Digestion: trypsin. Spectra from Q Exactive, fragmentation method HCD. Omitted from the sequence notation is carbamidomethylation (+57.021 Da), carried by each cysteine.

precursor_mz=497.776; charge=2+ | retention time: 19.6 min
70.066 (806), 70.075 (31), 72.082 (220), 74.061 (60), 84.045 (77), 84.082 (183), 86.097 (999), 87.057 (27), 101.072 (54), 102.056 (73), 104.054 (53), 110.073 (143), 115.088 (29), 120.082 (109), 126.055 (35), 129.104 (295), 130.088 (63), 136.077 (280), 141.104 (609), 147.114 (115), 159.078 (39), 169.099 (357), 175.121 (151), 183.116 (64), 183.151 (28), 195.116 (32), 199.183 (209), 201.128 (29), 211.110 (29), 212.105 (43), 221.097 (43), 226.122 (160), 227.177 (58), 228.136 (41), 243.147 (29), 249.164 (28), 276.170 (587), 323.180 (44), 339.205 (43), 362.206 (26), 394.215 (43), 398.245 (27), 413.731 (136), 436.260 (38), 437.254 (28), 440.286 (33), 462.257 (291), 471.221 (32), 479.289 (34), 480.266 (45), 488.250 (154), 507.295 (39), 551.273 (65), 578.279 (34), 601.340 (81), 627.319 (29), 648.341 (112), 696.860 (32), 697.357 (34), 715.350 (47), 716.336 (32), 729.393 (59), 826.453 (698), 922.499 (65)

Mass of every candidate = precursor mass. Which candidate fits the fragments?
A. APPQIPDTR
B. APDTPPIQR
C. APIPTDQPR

Answer: A (APPQIPDTR). Matches (b and y ions) = 11 for A, 5 for B and 5 for C.

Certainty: firm, 99%
Peak labels: 70.066 (imm. P) | 74.061 (imm. T) | 84.045 (imm. Q-NH3) | 86.097 (imm. L/I) | 101.072 (imm. Q) | 141.104 (a2) | 169.099 (b2) | 175.121 (y1) | 195.116 (internal PP) | 226.122 (internal PQ) | 276.170 (y2) | 339.205 (internal PQI) | 394.215 (b4) | 413.731 (y7^2) | 436.260 (internal PPQI) | 462.257 (y8^2) | 471.221 (y4-NH3) | 488.250 (y4) | 507.295 (b5) | 601.340 (y5) | 648.341 (internal PPQIPD) | 729.393 (y6) | 826.453 (y7)